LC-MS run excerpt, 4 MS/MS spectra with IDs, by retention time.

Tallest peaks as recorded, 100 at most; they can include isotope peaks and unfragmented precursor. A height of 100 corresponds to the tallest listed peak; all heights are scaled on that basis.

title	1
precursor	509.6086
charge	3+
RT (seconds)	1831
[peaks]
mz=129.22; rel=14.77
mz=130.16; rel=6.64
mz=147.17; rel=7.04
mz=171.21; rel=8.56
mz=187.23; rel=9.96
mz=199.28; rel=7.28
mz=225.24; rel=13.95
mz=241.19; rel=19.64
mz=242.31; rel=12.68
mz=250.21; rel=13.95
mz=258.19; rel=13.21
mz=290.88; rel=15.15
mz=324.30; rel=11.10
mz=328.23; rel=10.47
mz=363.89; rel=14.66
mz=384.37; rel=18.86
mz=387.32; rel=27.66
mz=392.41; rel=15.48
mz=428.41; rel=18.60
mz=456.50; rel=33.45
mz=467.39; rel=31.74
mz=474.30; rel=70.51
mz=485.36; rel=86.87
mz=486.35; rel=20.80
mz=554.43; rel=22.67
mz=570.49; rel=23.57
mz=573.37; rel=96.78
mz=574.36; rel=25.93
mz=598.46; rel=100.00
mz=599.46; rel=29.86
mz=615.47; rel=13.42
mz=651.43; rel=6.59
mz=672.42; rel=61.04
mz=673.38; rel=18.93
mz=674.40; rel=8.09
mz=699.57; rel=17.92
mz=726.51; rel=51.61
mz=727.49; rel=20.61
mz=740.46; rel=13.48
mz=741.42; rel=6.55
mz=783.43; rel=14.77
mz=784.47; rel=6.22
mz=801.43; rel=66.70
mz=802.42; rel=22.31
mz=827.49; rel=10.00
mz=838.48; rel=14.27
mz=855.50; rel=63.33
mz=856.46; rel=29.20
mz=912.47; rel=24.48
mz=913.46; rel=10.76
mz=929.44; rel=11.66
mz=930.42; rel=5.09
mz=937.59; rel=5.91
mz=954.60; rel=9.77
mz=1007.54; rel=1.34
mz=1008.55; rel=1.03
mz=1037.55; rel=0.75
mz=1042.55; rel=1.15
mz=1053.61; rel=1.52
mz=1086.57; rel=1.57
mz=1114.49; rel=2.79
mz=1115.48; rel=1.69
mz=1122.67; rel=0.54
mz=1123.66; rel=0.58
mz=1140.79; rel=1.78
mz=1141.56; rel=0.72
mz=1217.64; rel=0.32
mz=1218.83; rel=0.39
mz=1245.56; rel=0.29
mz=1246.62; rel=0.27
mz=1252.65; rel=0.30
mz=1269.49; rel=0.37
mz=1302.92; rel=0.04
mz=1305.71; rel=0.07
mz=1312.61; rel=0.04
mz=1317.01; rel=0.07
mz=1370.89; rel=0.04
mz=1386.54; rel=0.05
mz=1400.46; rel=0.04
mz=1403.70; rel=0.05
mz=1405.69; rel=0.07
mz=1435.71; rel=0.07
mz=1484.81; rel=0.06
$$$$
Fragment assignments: 147.17 (y1 +K), 250.21 (y2 +C), 387.32 (y3 +H), 474.30 (y4 +S), 573.37 (y5 +V), 672.42 (y6 +V), 225.24 (y6(3+)), 801.43 (y7 +E), 929.44 (y8 +Q), 384.37 (b3 +NRI), 485.36 (b4 +T), 598.46 (b5 +L), 726.51 (b6 +Q), 363.89 (b6(2+)), 855.50 (b7 +E), 428.41 (b7(2+)), 954.60 (b8 +V), 129.22 (y1-18), 783.43 (y7-18), 392.41 (y7-18(2+)), 912.47 (y8-17), 456.50 (y8-18(2+)), 467.39 (b4-18), 838.48 (b7-17), 937.59 (b8-17), 570.49 (a5), 486.35 (b4 iso1), 574.36 (y5 iso1), 599.46 (b5 iso1), 673.38 (y6 iso1), 727.49 (b6 iso1), 802.42 (y7 iso1), 856.46 (b7 iso1), 913.46 (y8-17 iso1), 930.42 (y8 iso1)
Proposed peptide: NRITLQEVVSHCK - highly likely, 90%
Organism: Homo sapiens

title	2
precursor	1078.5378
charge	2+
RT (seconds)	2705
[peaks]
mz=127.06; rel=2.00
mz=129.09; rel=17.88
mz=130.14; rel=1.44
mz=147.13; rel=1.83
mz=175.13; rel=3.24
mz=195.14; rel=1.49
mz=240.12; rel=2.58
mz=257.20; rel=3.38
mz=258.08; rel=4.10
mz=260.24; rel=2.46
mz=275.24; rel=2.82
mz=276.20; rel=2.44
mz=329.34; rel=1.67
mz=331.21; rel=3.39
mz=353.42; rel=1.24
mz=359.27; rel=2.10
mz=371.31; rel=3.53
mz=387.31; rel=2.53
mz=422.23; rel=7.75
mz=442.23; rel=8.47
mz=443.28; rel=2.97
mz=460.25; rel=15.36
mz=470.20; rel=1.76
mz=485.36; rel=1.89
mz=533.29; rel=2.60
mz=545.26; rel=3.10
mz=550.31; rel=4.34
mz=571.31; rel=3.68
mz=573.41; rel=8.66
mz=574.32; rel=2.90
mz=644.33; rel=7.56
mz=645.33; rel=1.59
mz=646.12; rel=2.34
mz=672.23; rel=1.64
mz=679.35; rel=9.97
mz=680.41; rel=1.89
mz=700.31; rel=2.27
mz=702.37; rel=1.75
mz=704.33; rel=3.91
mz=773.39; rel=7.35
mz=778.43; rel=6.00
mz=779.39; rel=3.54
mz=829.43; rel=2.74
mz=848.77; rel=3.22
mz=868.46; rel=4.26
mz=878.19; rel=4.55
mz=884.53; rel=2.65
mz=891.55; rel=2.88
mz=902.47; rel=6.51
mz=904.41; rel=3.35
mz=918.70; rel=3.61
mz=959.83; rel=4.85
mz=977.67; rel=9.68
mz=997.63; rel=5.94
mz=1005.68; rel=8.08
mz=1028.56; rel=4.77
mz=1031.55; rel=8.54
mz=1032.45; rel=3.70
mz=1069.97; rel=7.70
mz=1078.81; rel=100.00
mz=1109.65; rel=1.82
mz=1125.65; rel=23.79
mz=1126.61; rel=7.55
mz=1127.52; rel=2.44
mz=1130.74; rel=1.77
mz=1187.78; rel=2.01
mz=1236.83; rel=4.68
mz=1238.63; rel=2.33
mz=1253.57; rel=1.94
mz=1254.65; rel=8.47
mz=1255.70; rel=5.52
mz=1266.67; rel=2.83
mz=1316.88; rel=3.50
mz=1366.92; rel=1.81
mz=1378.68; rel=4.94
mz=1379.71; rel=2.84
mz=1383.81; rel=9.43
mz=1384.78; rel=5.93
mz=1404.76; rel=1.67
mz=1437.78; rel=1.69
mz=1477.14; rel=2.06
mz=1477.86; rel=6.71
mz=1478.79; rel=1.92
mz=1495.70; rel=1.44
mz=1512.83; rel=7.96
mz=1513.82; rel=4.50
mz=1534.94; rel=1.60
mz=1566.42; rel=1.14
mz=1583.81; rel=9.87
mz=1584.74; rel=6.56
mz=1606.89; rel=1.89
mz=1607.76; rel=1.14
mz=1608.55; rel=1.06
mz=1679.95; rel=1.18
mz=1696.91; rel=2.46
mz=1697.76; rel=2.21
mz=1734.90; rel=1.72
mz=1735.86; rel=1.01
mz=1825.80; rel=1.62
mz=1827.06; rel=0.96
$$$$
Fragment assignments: 147.13 (y1 +K), 275.24 (y2 +Q), 422.23 (y3 +F), 550.31 (y4 +Q), 679.35 (y5 +E), 778.43 (y6 +V), 891.55 (y7 +L), 1028.56 (y8 +H), 1125.65 (y9 +P), 1254.65 (y10 +E), 1383.81 (y11 +E), 1512.83 (y12 +E), 1583.81 (y13 +A), 1696.91 (y14 +L), 1825.80 (y15 +E), 977.67 (y16(2+) +K), 331.21 (b3 +AMK), 460.25 (b4 +E), 573.41 (b5 +L), 644.33 (b6 +A), 773.39 (b7 +E), 902.47 (b8 +E), 1031.55 (b9 +E), 1378.68 (b12 +PHL), 1477.86 (b13 +V), 1606.89 (b14 +E), 1734.90 (b15 +Q), 1005.68 (b17(2+) +FQ), 129.09 (y1-18), 257.20 (y2-18), 258.08 (y2-17), 533.29 (y4-17), 1495.70 (y12-17), 1679.95 (y14-17), 442.23 (b4-18), 884.53 (b8-18), 175.13 (a2), 545.26 (a5), 1069.97 (prec-18(2+)), 574.32 (b5 iso1), 645.33 (b6 iso1), 680.41 (y5 iso1), 779.39 (y6 iso1), 1032.45 (b9 iso1), 1126.61 (y9 iso1), 1255.70 (y10 iso1), 1379.71 (b12 iso1), 1384.78 (y11 iso1), 1478.79 (b13 iso1), 1513.82 (y12 iso1), 1584.74 (y13 iso1), 1607.76 (b14 iso1), 1697.76 (y14 iso1), 1735.86 (b15 iso1)
Proposed peptide: AMKELAEEEPHLVEQFQK - almost certain, 99%
Error: -0.4 ppm
Intensity explained: 59%
Cleavages seen: 16 of 17
Organism: Homo sapiens

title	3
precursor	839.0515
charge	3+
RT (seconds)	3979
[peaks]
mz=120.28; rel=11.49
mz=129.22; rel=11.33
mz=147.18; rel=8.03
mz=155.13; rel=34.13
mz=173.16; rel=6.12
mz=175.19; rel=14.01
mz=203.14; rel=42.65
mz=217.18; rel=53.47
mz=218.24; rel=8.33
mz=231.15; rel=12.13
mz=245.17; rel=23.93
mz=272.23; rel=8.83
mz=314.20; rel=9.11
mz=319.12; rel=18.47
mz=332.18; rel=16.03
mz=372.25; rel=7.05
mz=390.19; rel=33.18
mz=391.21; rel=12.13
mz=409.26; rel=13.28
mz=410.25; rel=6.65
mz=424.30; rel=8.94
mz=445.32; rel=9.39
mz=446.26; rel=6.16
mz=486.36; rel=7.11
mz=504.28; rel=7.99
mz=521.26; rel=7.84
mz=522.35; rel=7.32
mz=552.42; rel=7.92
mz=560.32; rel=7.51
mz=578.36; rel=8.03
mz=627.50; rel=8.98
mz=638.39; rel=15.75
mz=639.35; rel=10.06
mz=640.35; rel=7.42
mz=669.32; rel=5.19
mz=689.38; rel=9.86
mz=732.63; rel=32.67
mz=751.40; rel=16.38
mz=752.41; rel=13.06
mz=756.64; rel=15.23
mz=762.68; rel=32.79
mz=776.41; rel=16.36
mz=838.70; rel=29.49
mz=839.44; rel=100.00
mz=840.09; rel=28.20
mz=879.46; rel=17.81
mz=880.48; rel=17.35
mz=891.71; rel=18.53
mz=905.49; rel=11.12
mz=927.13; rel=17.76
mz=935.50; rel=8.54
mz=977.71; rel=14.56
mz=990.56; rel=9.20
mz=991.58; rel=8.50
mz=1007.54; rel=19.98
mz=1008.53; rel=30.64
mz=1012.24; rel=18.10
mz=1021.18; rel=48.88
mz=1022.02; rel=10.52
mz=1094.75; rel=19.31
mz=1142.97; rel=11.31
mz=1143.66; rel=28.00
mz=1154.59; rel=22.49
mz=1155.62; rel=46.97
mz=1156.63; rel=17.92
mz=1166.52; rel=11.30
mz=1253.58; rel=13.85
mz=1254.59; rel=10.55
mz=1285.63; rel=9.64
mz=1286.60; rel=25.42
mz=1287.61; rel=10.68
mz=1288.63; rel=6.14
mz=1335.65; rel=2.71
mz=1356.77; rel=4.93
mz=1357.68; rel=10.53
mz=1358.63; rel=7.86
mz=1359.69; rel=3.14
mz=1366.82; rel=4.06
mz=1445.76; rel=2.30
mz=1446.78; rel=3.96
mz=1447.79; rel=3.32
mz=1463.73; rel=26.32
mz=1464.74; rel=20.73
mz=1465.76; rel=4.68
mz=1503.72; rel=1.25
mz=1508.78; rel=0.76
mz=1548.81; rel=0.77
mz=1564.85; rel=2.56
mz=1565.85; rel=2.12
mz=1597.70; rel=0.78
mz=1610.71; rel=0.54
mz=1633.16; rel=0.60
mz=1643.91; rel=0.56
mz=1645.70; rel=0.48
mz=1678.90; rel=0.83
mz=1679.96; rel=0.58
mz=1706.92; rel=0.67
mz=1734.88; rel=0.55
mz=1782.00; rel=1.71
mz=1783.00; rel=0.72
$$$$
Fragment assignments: 147.18 (y1 +K), 424.30 (y3 +NY), 552.42 (y4 +Q), 689.38 (y5 +H), 776.41 (y6 +S), 905.49 (y7 +E), 1166.52 (y9 +NF), 1253.58 (y10 +S), 627.50 (y10(2+)), 1366.82 (y11 +L), 1564.85 (y13 +TP), 1678.90 (y14 +N), 560.32 (y14(3+)), 1782.00 (y15 +C), 891.71 (y15(2+)), 927.13 (y16(2+) +A), 977.71 (y17(2+) +T), 1021.18 (y18(2+) +S), 1094.75 (y19(2+) +F), 1142.97 (y20(2+) +P), 762.68 (y20(3+)), 231.15 (b2 +VM), 332.18 (b6(2+)), 1610.71 (b15), 129.22 (y1-18), 203.14 (a2), 732.63 (y12(2+) or b14(2+)), 1463.73 (y12 or b14), 120.28 (immonium F), 1254.59 (y10 iso1), 1565.85 (y13 iso1), 1679.96 (y14 iso1), 1783.00 (y15 iso1)
Proposed peptide: VMPFSTACNTPLSNFESHQNYK - highly likely, 90%
Organism: Homo sapiens

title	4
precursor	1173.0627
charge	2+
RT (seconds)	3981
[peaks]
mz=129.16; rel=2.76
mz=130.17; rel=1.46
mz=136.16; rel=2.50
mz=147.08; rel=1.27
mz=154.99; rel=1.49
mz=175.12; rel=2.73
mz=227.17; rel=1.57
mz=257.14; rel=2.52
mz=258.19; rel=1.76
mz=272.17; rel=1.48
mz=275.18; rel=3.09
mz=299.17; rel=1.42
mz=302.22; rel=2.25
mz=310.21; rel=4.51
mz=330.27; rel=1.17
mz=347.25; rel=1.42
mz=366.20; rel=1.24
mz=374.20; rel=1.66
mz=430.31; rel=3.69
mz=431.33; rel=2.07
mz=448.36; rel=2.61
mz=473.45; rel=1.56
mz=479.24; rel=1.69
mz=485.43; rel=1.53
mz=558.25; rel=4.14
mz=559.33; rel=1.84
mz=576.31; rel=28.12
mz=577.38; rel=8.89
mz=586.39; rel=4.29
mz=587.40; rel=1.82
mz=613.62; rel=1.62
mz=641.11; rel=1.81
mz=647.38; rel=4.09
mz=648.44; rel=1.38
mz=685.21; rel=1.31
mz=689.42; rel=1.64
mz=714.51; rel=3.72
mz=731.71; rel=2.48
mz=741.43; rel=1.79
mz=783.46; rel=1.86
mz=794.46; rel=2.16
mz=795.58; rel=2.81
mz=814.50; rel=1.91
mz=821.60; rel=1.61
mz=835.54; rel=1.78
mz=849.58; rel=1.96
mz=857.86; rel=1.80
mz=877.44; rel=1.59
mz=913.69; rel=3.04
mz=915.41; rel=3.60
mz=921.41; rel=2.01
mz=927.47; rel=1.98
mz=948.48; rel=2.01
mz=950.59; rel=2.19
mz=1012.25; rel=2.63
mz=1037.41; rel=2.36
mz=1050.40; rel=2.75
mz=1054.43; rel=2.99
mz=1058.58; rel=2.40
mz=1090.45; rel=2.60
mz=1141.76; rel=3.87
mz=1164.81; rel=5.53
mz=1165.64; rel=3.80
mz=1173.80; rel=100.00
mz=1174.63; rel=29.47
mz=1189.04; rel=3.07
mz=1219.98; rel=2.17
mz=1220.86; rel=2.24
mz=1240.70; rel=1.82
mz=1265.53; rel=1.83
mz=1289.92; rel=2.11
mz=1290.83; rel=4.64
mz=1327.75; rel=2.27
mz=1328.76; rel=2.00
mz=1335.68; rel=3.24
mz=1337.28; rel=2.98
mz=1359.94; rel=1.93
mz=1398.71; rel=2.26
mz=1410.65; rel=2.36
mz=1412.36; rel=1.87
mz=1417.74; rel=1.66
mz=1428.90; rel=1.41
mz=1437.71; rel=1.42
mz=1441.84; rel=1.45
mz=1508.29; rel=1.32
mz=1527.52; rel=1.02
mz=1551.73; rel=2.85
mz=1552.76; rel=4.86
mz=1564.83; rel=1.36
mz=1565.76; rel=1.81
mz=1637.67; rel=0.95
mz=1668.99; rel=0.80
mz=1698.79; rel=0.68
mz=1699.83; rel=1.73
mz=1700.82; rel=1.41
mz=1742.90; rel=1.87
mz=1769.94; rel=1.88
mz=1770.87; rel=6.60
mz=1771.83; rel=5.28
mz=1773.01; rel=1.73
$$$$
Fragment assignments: 147.08 (y1 +K), 275.18 (y2 +Q), 479.24 (y4 +GF), 576.31 (y5 +P), 647.38 (y6 +A), 794.46 (y7 +F), 849.58 (b8), 948.48 (b9 +V), 1335.68 (b13), 1551.73 (b15 +TD), 1698.79 (b16 +F), 1769.94 (b17 +A), 129.16 (y1-18), 257.14 (y2-18), 136.16 (immonium Y), 577.38 (y5 iso1), 648.44 (y6 iso1)
Proposed peptide: VRYAACNAVGQMATDFAPGFQK - highly likely, 90%
Organism: Homo sapiens

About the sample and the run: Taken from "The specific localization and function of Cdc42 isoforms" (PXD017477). The sample was taken from Homo sapiens. The study asks whether the two splice isoforms of CDC42, the ubiquitous (CDC42u) and the brain isoform (CDC42b), bind different partners. GFP-tagged constitutively active forms of each isoform, and a GFP-only control, were expressed in HEK cells and pulled down with GFP-Trap beads. Co-precipitated proteins were identified by LC-MS/MS with 4 replicates per condition. Sample details: strain: HEK; material: cell lysate; extract: GFP-Trap immunoprecipitation, on-bead trypsin/LysC digest; time: 2 days after transfection. The sample was digested using trypsin. Instrument used: Orbitrap Fusion. Fragmentation used: HCD. The fragment scans are low resolution (about ±0.5 m/z).